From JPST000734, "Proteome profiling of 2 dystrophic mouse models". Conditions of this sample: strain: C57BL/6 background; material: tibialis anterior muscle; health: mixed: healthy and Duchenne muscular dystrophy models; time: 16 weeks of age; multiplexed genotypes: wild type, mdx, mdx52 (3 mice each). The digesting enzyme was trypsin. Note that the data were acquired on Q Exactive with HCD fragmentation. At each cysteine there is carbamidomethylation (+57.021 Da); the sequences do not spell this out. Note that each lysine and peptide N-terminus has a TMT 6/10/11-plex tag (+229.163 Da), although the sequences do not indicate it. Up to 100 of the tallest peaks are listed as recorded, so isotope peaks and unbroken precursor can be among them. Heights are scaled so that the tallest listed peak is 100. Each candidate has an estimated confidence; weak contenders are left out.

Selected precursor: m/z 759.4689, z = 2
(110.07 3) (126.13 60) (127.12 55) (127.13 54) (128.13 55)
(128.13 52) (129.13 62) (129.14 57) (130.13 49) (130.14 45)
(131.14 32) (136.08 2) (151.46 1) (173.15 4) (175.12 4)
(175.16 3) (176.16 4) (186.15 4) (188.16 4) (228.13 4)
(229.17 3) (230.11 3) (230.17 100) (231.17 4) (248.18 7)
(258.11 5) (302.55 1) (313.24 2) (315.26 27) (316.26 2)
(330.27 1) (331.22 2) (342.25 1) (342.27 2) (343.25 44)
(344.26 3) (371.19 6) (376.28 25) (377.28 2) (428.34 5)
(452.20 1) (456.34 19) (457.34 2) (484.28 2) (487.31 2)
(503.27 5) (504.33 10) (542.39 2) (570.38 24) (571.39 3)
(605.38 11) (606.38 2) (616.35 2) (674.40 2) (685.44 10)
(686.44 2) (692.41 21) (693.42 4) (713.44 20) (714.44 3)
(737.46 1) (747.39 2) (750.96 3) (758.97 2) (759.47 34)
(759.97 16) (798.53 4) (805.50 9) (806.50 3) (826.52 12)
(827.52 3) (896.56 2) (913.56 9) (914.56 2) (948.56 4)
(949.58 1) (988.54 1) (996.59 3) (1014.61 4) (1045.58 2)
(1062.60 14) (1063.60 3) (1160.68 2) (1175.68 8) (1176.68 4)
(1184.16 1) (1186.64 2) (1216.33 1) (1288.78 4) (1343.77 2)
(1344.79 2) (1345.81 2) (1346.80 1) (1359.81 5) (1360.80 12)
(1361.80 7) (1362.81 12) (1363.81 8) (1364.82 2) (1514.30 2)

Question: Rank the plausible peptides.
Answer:
* LINE[Methyl]LSTQK	0.90

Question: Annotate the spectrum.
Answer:
mz,ion
376.28,y1
504.33,y2
605.38,y3
692.41,y4
805.50,y5
948.56,y6
1062.60,y7
1175.68,y8
343.25,b1
456.34,b2
570.38,b3
713.44,b4
826.52,b5
913.56,b6
1014.61,b7
487.31,y2-NH3
674.40,y4-H2O
1045.58,y7-NH3
996.59,b7-H2O
315.26,a1
428.34,a2
542.39,a3
685.44,a4
798.53,a5
750.96,prec-NH3++
759.47,prec++
228.13,IN internal
230.11,TQ internal
258.11,NE[Methyl] internal
371.19,INE[Methyl] internal
484.28,INE[Methyl]L internal
230.17,whole tag
126.13,reporter
127.12,reporter
127.13,reporter
128.13,reporter
128.13,reporter
129.13,reporter
129.14,reporter
130.13,reporter
130.14,reporter
131.14,reporter
231.17,whole tag M+1
316.26,a1 M+1
344.26,b1 M+1
377.28,y1 M+1
457.34,b2 M+1
571.39,b3 M+1
606.38,y3 M+1
686.44,a4 M+1
693.42,y4 M+1
714.44,b4 M+1
759.97,prec++ M+1
806.50,y5 M+1
827.52,b5 M+1
914.56,b6 M+1
1063.60,y7 M+1
1176.68,y8 M+1

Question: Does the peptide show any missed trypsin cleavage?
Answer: None present.